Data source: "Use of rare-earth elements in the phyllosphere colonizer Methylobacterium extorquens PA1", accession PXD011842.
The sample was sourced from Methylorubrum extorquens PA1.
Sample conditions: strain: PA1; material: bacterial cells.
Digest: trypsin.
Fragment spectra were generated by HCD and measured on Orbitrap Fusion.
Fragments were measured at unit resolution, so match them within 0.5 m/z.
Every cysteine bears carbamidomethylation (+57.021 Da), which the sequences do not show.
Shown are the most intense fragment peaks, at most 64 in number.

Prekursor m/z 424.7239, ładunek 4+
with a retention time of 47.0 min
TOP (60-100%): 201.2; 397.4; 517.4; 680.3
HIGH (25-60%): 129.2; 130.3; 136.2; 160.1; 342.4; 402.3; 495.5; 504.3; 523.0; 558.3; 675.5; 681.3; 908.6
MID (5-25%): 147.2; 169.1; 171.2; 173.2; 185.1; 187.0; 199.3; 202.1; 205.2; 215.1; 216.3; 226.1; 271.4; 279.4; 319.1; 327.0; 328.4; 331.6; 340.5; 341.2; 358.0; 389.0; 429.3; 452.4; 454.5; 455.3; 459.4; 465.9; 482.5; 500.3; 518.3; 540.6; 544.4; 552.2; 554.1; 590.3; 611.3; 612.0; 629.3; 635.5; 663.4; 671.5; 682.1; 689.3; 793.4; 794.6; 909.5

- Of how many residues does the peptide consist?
  14 residues.

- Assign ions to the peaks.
  y1 +K 147.2
y3 +RV 402.3
y4 +D 517.4
y5 +Y 680.3
y6 +L 793.4
y6²⁺ 397.4
y7 +D 908.6
y8²⁺ +V 504.3
y9²⁺ +V 554.1
y10²⁺ +D 611.3
y11²⁺ +K 675.5
b6 689.3
b8²⁺ +VD 452.4
y1-H2O 129.2
y5-NH3 663.4
b2-H2O 215.1
a2 205.2
a3 319.1
b5 or b10²⁺ 590.3
Y immonium 136.2
y4 M+1 518.3
y5 M+1 681.3
y6 M+1 794.6
y7 M+1 909.5

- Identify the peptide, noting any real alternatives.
  MTNKDVVDLYDRVK
Chance of being right: 99%